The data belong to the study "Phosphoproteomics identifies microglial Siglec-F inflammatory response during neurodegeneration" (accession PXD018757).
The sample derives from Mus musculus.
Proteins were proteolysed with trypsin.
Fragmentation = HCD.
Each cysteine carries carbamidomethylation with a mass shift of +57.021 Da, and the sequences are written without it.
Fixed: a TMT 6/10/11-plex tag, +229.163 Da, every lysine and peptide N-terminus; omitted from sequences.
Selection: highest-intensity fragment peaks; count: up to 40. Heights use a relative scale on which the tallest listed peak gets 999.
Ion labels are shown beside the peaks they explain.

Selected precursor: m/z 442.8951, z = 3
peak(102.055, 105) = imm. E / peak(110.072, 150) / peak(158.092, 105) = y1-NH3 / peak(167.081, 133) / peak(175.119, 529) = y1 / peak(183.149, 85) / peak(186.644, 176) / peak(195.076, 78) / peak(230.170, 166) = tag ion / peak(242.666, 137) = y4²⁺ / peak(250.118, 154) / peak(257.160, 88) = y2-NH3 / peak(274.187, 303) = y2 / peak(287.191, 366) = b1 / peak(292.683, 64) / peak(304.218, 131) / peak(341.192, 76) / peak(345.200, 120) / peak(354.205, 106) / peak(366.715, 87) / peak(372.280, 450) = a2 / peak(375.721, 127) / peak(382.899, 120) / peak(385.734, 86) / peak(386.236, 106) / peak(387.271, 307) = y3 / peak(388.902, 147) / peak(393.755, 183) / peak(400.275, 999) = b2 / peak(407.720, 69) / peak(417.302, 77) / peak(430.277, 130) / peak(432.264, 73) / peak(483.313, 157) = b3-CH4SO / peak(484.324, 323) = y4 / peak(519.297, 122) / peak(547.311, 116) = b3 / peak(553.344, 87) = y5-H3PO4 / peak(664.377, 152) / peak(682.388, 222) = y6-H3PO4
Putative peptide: GIM(ox)ES(ph)PIVR (prob. 0.99)
Modifications: oxidation on M3 and phosphorylation on S5; Chemical formula: C51[13C]4H97N13[15N]O19PS; Calculated monoisotopic mass: 1325.6617 Da; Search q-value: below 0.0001; Protein match: MAGUK p55 subfamily member 2 (Mpp2, Q9WV34); Precursor neutral mass: 1325.663 Da; Order taken from the database: E4-S5